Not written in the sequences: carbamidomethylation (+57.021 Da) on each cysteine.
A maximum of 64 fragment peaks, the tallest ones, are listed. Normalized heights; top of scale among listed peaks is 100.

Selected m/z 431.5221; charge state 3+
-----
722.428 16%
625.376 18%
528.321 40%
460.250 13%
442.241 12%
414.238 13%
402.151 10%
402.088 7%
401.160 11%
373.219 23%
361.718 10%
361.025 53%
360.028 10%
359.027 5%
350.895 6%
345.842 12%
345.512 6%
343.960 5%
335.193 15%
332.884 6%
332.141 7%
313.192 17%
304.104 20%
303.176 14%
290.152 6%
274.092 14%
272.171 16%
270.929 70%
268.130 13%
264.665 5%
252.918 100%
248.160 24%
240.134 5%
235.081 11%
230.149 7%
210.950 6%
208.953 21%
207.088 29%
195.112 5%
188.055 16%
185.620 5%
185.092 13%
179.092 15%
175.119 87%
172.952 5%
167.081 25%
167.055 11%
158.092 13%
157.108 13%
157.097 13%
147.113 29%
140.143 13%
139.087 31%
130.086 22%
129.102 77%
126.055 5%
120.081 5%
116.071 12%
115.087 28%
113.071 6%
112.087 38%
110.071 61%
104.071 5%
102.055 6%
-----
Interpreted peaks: 175.119 y1 +R | 303.176 y2 +Q | 528.321 y4 +PK | 264.665 y4^2 | 625.376 y5 +P | 313.192 y5^2 | 722.428 y6 +P | 361.718 y6^2 | 157.108 y1-18 | 158.092 y1-17 | 110.071 immonium H | 112.087 immonium R-17
Interpretation: VS(+79.97)HS(+79.97)PPPKQR
Assignment confidence: 98%
Close rivals: none found
Modified residues: phosphorylation on S2 and phosphorylation on S4
Molecular formula: C49H83N17O20P2
Precursor error: -2.4 ppm
Intensity explained: 27%
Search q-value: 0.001
Neutral mass: 1291.544 Da

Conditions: The material is from Homo sapiens. Experimental condition: health: multiple myeloma; strain: MM.1S; extract: phosphopeptide enrichment (Fe3+-IMAC). Enzymatic digestion was performed using trypsin. Spectra were recorded on Q Exactive Plus using HCD fragmentation.